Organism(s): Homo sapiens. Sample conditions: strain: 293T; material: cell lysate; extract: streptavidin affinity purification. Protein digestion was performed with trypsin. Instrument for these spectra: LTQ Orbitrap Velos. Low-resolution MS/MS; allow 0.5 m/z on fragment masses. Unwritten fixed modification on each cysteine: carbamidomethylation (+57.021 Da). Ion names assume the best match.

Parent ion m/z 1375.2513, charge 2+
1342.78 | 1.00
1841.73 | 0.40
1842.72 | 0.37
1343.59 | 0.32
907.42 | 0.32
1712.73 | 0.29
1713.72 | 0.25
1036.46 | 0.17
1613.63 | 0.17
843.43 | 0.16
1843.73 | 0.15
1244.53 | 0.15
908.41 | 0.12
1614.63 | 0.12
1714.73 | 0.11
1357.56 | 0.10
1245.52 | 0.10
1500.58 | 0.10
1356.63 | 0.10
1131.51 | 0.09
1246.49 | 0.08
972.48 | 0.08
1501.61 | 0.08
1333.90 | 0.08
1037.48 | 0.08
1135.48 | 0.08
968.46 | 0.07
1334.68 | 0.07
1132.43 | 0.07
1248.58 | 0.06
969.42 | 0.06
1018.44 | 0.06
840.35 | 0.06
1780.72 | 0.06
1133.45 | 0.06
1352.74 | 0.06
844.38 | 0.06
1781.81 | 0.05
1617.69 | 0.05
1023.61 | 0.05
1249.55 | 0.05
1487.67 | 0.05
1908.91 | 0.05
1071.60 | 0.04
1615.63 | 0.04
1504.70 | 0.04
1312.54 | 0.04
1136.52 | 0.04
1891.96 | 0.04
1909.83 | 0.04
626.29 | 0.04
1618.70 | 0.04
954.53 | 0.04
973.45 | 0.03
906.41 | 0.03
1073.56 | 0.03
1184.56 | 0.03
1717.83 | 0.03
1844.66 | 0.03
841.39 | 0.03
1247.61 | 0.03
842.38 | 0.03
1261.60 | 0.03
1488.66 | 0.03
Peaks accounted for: nothing assigned
Top candidate: unknown